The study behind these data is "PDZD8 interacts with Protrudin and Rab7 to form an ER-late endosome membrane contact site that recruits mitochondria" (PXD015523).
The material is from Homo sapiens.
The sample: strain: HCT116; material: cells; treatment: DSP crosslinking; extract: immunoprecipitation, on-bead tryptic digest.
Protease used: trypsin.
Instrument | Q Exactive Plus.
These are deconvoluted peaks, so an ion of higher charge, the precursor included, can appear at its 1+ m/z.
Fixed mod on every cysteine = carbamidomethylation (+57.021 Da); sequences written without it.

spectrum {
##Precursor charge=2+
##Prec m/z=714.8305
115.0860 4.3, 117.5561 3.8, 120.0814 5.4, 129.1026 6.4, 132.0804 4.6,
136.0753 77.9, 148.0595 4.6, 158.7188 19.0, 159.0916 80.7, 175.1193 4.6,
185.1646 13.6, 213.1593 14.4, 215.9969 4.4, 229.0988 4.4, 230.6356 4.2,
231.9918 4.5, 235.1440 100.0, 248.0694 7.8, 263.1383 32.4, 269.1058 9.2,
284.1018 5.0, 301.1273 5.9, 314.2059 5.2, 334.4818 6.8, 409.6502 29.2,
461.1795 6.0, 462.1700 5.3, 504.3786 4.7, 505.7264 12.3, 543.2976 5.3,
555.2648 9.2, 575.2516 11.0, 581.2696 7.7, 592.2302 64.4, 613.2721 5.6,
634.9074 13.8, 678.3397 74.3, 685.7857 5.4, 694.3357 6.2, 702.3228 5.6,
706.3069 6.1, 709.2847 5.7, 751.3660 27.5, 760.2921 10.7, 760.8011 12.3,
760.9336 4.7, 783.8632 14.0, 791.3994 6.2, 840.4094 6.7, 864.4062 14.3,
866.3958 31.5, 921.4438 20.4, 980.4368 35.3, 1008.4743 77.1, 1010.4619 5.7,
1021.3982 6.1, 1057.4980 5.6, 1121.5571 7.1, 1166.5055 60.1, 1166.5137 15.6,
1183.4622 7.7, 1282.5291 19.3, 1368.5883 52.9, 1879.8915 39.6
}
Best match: VYWNDGLDQYR
Certainty: 99%
Close rivals: none
Modifications: none
Theoretical neutral mass: 1427.6470 Da
Precursor error: -0.4 ppm
Explained intensity: 36%
Bonds covered: 6 of 10
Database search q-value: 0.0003
Taxon: Homo sapiens
Neutral mass: 1427.646 Da
Peak assignments: {"y1": 175.1193, "y4": 581.2696, "y6": 751.3660, "y7": 866.3958, "y8": 980.4368, "y9": 1166.5137, "b2": 263.1383, "y9-17^2": 575.2516, "a2": 235.1440, "precursor-17^2": 706.3069, "imm(Y)": 136.0753, "imm(W)": 159.0916}